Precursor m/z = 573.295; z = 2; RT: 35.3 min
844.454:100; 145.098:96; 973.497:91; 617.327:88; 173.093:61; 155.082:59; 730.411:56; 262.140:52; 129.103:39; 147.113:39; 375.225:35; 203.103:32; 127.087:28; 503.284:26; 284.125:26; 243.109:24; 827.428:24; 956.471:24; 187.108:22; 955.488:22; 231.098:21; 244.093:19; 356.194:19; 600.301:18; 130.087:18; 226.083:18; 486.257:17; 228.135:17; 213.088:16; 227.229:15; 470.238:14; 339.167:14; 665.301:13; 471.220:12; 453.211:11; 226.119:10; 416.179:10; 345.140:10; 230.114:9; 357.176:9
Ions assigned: y1 = 147.113; y2 = 262.140; y3 = 375.225; y4 = 503.284; y5 = 617.327; y6 = 730.411; y7 = 844.454; y8 = 973.497; b2 = 173.093; b4 = 416.179; y1-H2O = 129.103; y1-NH3 = 130.087; y4-NH3 = 486.257; y5-NH3 = 600.301; y7-NH3 = 827.428; y8-H2O = 955.488; y8-NH3 = 956.471; b2-H2O = 155.082; b3-H2O = 284.125; a2 = 145.098; internal TE-CO = 203.103; internal TE-H2O = 213.088; internal EN-H2O = 226.083; internal NL = 228.135; internal TE = 231.098; internal NQ = 243.109; internal EN = 244.093; internal ENL-H2O = 339.167; internal TEN = 345.140; internal LNQ = 356.194; internal ENL = 357.176; internal NLNQ = 470.238; internal ENLN = 471.220
Peptide candidates: {"ATENLNQLDK": "99%"}
Modifications: none | Elemental formula: C47H80N14O19 | Calculated mass: 1144.5724 Da | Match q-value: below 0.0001 | Source protein: RING finger protein 17 (rnf17, F1R3C5) | Residues: 133-142 | Species: Danio rerio | Measured neutral mass: 1144.575 Da | Order taken from the database: A1-T2

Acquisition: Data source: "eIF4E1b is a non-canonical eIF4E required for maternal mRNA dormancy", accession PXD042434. The sample material stems from Danio rerio. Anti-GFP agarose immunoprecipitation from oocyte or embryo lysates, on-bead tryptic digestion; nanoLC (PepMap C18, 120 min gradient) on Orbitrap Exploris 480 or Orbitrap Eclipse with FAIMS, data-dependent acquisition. Digestion was done with trypsin. Fragmented using HCD.